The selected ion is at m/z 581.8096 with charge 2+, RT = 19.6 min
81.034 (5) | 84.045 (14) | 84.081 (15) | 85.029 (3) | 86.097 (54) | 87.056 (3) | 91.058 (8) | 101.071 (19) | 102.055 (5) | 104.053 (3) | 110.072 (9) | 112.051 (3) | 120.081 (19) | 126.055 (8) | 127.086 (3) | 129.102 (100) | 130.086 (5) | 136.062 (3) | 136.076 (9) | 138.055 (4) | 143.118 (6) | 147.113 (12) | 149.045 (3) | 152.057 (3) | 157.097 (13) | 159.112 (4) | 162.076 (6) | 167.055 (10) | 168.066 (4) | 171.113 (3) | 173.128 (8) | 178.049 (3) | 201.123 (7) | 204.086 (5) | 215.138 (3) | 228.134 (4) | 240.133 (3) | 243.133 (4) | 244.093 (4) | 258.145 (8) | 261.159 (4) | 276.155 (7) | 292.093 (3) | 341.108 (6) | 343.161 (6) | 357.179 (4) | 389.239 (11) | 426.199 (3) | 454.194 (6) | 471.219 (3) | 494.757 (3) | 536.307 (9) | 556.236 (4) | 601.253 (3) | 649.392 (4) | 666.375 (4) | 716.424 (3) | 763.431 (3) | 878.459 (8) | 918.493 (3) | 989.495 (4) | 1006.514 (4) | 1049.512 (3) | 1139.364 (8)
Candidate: GVQDNLFLEK
Chance of being right: 99%
Also possible: -
Modifications: none | Error: +1.4 ppm | Matched intensity: 67% | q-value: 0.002 | Protein: Nuclear factor NF-kappa-B p105 subunit (NFKB1, P19838) | Position in protein: 495-504 | Neutral mass: 1161.605 Da | Order not shown by the fragments: G1-V2
Assigned peaks: 84.045 = imm E-H2O, 84.081 = imm K-NH3, 86.097 = imm L/I, 87.056 = imm N, 101.071 = imm Q, 102.055 = imm E, 120.081 = imm F, 129.102 = a2, 130.086 = y1-NH3, 147.113 = y1, 157.097 = b2, 215.138 = int. LE-CO, 228.134 = int. VQ, 243.133 = int. LE, 244.093 = int. QD, 258.145 = y2-H2O, 261.159 = int. LF, 276.155 = y2, 343.161 = int. VQD, 389.239 = y3, 471.219 = int. QDNL, 494.757 = y8-H2O++, 536.307 = y4, 649.392 = y5, 763.431 = y6, 878.459 = y7, 989.495 = y8-NH3, 1006.514 = y8

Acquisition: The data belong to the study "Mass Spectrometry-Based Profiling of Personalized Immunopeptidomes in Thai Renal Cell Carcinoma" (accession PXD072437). Sample species: Homo sapiens. Digestion: none; peptides measured without protease treatment. Analysis was carried out on Q Exactive HF.